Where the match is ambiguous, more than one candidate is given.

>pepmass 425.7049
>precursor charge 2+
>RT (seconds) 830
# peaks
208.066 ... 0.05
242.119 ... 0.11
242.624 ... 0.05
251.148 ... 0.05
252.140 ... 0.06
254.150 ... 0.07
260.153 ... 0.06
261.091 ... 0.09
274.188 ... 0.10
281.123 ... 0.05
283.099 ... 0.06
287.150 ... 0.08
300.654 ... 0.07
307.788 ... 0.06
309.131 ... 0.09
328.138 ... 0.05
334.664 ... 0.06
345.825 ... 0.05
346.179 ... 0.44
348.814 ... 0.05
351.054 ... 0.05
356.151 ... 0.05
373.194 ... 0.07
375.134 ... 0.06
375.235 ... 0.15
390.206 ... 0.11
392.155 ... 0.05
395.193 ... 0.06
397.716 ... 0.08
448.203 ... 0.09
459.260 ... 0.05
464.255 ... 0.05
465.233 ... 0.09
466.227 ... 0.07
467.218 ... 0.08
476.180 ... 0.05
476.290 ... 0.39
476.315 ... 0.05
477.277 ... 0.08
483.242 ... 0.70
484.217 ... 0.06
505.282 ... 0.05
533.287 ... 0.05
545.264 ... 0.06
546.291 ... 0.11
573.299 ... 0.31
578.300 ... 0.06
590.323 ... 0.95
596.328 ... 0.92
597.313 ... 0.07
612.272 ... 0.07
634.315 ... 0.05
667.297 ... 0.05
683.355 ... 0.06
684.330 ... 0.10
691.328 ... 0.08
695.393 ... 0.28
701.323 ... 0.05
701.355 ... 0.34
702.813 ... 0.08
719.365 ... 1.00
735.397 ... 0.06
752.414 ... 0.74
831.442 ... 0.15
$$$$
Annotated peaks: [(274.188, "y2"), (375.235, "y3"), (476.290, "y4"), (590.323, "y5"), (719.365, "y6"), (261.091, "b2"), (375.134, "b3"), (476.180, "b4"), (459.260, "y4-NH3"), (573.299, "y5-NH3"), (287.150, "y5-NH3(2+)"), (701.355, "y6-H2O")]
Assignment: MENTTVR (0.98)
Modifications: none | Formula: C33H59N11O13S | Calculated mass: 849.4015 Da | Bonds covered: 5 of 6 | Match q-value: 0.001 | Source protein: Short chain dehydrogenase (CCNA_01728, A0A0H3C836) | Protein positions: 180-186 | Measured neutral mass: 849.395 Da | Specificity: one end was not made by the enzyme

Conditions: This sample is of Caulobacter vibrioides NA1000 origin. Digestion was done with trypsin. The instrument was timsTOF Pro.